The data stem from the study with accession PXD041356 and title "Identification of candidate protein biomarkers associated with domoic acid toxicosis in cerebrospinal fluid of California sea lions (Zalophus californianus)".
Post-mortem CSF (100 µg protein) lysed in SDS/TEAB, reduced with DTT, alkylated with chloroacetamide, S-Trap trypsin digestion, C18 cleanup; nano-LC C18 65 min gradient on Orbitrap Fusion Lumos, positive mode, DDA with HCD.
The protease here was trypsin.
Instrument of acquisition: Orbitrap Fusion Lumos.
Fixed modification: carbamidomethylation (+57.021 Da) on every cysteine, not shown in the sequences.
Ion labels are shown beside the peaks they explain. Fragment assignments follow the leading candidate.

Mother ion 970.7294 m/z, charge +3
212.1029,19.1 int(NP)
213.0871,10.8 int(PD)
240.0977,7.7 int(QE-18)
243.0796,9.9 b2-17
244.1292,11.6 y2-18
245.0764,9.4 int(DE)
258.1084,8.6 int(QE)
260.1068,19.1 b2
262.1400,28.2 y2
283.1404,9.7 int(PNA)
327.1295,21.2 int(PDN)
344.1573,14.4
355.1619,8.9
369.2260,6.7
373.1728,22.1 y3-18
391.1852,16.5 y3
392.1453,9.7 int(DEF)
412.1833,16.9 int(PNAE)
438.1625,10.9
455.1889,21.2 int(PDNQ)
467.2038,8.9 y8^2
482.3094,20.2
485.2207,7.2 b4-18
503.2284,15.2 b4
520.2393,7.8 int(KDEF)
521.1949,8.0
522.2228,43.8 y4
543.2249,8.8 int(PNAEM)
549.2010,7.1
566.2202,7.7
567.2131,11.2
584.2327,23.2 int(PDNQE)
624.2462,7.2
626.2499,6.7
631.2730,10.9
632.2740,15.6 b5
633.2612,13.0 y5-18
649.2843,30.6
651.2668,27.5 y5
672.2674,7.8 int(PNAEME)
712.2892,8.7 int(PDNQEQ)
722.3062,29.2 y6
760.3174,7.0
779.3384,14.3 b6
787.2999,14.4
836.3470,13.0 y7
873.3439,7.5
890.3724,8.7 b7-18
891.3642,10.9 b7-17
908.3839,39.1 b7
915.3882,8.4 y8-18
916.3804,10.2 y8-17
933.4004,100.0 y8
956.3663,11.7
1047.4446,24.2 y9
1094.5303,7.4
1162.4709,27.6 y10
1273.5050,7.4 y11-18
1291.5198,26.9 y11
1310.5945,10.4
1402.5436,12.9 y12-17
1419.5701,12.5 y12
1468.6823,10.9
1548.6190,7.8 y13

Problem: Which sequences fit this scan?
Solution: MQKDEFEPDNQEQEDNPNAEMEDK - very high, 99%

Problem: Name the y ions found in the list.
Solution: y2, y3, y4, y5, y6, y7, y8, y9, y10, y11, y12 and y13.

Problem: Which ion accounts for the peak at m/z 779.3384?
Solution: The peak at m/z 779.3384 comes from b6, that is, the first 6 residues (MQKDEF), charge 1+.